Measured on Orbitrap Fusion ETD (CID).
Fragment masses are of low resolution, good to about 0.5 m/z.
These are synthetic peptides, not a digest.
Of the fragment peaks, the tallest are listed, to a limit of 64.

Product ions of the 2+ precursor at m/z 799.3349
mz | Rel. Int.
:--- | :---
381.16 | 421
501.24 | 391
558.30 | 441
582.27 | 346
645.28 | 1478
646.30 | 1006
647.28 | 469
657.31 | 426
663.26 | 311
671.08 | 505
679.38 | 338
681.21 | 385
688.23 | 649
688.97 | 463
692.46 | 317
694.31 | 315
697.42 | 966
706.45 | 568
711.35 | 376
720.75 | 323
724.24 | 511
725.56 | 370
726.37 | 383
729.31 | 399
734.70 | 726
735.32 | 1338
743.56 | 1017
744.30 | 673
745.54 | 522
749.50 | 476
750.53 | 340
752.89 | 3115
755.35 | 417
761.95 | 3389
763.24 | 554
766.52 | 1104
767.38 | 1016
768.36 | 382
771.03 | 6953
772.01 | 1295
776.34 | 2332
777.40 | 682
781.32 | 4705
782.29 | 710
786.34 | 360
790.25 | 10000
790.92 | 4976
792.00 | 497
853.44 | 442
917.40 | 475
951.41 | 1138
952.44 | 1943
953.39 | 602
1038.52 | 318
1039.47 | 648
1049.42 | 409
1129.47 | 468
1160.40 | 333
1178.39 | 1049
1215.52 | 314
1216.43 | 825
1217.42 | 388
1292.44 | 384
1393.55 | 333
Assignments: 917.40 -> y10, 1129.47 -> y12, 681.21 -> b6, 1049.42 -> b10, 1178.39 -> b11, 1292.44 -> b13, 1393.55 -> b14, 697.42 -> b14++, 761.95 -> b15++, 786.34 -> y9-H2O, 663.26 -> b6-H2O, 776.34 -> b7-H2O, 1160.40 -> b11-H2O, 752.89 -> b15-H2O++, 766.52 -> a7, 790.25 -> precursor-H2O++, 777.40 -> b7-H2O 13C
Suggested sequence: EDSHPDLPGTEGGTEG
Match confidence: very strong, 99%
Mass error: +0.8 ppm; Intensity explained: 37%; Backbone bonds with an ion: 7 of 15; Measured neutral mass: 1596.655 Da; Termini: one end was not made by the enzyme; Residues the ladder does not order: E1-H4, P5-D6, L7-T10